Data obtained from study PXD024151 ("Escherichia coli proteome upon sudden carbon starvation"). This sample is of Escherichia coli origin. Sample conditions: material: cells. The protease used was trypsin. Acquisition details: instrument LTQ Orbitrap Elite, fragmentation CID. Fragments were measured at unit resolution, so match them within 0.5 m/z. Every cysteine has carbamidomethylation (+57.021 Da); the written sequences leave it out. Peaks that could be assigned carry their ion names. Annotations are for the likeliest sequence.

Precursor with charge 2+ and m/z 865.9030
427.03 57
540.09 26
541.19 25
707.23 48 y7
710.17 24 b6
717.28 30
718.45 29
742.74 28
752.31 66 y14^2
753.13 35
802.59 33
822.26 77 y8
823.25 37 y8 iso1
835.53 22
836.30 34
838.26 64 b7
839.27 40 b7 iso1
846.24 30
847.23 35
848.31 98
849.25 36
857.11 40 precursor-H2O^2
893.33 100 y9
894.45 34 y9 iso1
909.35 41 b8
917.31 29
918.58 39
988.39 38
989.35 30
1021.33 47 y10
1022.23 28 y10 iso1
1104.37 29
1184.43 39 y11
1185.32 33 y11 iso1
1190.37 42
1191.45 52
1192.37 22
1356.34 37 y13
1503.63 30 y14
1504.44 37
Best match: VQFGDYQAN(+0.98)GMMAVAK (strong, 90%)
Mods: deamidation on N9
Chemical formula: C75H115N19O24S2
Backbone bonds with an ion: 7 of 15
Neutral mass: 1729.791 Da